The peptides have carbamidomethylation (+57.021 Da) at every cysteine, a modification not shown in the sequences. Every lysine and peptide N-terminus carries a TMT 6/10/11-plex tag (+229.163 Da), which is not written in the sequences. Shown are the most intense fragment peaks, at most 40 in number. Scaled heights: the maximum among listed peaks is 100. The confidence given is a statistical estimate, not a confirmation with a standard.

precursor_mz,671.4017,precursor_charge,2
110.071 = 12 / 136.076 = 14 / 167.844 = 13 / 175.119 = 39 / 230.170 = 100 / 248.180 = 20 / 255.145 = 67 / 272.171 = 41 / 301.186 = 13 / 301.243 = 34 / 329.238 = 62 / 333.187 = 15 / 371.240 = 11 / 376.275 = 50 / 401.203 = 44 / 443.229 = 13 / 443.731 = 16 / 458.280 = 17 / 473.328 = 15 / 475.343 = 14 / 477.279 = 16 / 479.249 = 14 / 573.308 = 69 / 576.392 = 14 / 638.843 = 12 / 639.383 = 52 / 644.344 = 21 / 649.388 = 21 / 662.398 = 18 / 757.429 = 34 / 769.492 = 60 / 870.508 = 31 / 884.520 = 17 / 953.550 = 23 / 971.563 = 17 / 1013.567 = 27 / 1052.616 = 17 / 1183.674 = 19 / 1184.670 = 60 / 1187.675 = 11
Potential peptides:
- VEDALLTVPR [99%]
Elemental formula: C57[13C]4H105N14[15N]O18
Calculated monoisotopic mass: 1340.7867 Da
Error: +1.6 ppm
Explained intensity: 61%
Backbone bonds with an ion: 9 of 9
Species: Oceanidesulfovibrio marinus
Ions assigned:
175.119 y1
272.171 y2
371.240 y3
769.492 y7
884.520 y8
1013.567 y9
329.238 b1
458.280 b2
573.308 b3
644.344 b4
757.429 b5
870.508 b6
971.563 b7
255.145 y2-17
953.550 b7-18
1052.616 b8-18
301.243 a1
662.398 parent-18^2
230.170 cleaved tag

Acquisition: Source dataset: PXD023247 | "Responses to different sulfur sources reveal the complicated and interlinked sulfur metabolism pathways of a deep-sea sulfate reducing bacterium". Taxon: Oceanidesulfovibrio marinus. Experimental condition: run type: fraction series; strain: CS1; material: cells. The digest was prepared with trypsin. Peptides were fragmented with HCD and the spectra were recorded on Q Exactive Plus.